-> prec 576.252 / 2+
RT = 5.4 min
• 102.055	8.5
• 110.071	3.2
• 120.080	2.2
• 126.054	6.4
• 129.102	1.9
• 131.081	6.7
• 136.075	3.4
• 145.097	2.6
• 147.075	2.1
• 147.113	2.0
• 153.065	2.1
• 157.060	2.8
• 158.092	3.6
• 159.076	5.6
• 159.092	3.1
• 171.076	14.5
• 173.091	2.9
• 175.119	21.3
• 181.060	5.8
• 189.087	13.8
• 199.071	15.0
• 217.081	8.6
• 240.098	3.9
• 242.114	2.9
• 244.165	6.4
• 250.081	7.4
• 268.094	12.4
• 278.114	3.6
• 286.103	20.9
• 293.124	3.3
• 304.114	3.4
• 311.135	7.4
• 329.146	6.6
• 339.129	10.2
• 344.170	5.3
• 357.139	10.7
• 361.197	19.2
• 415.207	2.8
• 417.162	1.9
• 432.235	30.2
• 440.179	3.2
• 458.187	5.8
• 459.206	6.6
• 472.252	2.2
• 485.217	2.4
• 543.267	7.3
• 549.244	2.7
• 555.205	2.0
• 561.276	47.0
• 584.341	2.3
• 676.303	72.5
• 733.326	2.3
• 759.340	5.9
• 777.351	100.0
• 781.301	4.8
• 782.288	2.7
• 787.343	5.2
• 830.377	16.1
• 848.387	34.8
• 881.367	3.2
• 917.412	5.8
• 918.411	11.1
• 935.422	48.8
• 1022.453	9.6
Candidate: ESSATDEAWR - high
Chemical formula: C47H70N14O20
Share of listed intensity explained: 78%
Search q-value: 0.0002
Neutral mass: 1150.489 Da
Fragment matches: {"175.12": "y1", "361.20": "y2", "432.24": "y3", "561.28": "y4", "676.30": "y5", "777.35": "y6", "848.39": "y7", "935.42": "y8", "1022.45": "y9", "217.08": "b2", "304.11": "b3", "158.09": "y1-NH3", "344.17": "y2-NH3", "415.21": "y3-NH3", "543.27": "y4-H2O", "759.34": "y6-H2O", "830.38": "y7-H2O", "917.41": "y8-H2O", "459.21": "y8-H2O²⁺", "199.07": "b2-H2O", "286.10": "b3-H2O", "357.14": "b4-H2O", "458.19": "b5-H2O", "102.06": "a1", "189.09": "a2", "131.08": "internal-SA-CO", "145.10": "internal-AT-CO", "159.08": "internal-SA", "173.09": "internal-AT", "417.16": "internal-ATDE", "159.09": "imm W"}

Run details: Digest: trypsin. Data were collected on Orbitrap Fusion Lumos.